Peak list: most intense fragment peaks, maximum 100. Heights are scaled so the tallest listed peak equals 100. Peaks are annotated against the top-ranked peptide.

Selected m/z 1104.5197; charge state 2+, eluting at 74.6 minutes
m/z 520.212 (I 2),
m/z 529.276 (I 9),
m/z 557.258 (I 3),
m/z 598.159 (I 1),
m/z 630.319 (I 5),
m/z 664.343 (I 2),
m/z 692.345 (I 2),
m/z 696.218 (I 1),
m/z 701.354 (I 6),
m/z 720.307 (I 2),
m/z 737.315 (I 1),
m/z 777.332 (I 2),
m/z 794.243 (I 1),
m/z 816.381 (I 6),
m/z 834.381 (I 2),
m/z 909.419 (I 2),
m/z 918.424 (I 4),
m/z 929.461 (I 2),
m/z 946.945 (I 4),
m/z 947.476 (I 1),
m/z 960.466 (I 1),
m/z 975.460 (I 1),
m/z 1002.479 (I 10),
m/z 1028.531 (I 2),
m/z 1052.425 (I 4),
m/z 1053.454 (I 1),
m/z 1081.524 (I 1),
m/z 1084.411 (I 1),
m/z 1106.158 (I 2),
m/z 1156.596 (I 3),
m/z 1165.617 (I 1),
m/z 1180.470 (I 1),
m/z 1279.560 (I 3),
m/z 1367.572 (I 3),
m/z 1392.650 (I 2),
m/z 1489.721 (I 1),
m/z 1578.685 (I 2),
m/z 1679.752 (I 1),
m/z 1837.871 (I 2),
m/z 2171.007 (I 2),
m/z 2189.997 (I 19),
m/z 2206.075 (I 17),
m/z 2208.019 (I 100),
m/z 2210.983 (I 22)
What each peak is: 529.276 -> y4 | 630.319 -> y5 +T | 701.354 -> y6 +A | 816.381 -> y7 +D | 929.461 -> y8 +L | 1028.531 -> y9 +V | 1156.596 -> y10 +Q | 918.424 -> y16²⁺ | 946.945 -> y17²⁺ +G | 557.258 -> b6 | 720.307 -> b7 +Y | 777.332 -> b8 +G | 1052.425 -> b10 +GW(+31.99) | 1180.470 -> b11 +Q | 1279.560 -> b12 +V | 1392.650 -> b13 +L | 1578.685 -> b15 +DA | 1679.752 -> b16 +T | 909.419 -> y16-H2O²⁺ | 2208.019 -> prec
Proposed peptide: SDLGPSYGGW(+31.99)QVLDATPQER
Assignment confidence: fairly high
Molecular formula: C95H142N26O35
Theoretical neutral mass: 2207.0131 Da
Mass error: +5.3 ppm
Explained intensity: 62%
Bonds covered: 12 of 19
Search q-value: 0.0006
Protein's organism: Homo sapiens

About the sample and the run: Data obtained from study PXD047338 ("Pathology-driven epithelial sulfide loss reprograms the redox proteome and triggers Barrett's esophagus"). The sample comes from Homo sapiens. The sample: material: esophageal biopsy. Digested with trypsin. The mass spectrometer was timsTOF Pro 2.